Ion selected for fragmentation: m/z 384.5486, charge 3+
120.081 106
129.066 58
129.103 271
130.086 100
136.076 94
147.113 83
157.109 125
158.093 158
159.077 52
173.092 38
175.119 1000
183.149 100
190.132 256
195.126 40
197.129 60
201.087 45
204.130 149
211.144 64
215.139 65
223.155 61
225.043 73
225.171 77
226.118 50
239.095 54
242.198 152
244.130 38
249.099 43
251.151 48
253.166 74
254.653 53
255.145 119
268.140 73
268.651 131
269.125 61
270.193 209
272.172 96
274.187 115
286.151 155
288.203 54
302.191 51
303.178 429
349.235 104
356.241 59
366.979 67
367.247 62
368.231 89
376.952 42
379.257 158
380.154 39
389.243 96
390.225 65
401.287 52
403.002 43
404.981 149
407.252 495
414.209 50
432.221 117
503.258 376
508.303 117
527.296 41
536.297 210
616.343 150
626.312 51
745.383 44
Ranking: {"RLHELAEQR": 0.99}
Molecular formula: C48H82N18O15
Monoisotopic mass: 1150.6207 Da
Bond coverage: 7 of 8
Taxon: Homo sapiens
Observed mass: 1150.624 Da
Order not fixed by the main ion series: R1-L2
Assigned peaks: 157.109 -> y1-H2O | 158.093 -> y1-NH3 | 173.092 -> internal AE-CO | 175.119 -> y1 | 195.126 -> b3-H2O^2 | 201.087 -> internal AE | 204.130 -> b3^2 | 223.155 -> internal LH-CO | 242.198 -> a2 | 251.151 -> internal LH | 253.166 -> b2-NH3 | 268.651 -> b4^2 | 270.193 -> b2 | 286.151 -> y2-NH3 | 303.178 -> y2 | 379.257 -> a3 | 389.243 -> b3-H2O | 390.225 -> b3-NH3 | 407.252 -> b3 | 414.209 -> y3-H2O | 432.221 -> y3 | 503.258 -> y4 | 508.303 -> a4 | 536.297 -> b4 | 616.343 -> y5 | 745.383 -> y6

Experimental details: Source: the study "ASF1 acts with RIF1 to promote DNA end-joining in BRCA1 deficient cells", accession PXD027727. The sample comes from Homo sapiens. Conditions of this sample: strain: HEK293T; material: cells; genotype: overexpression of SFB-tagged ASF1A; treatment: bait: SFB-ASF1A; extract: tandem affinity purification. Proteins were digested with trypsin. Fragmentation: HCD; instrument: Q Exactive HF.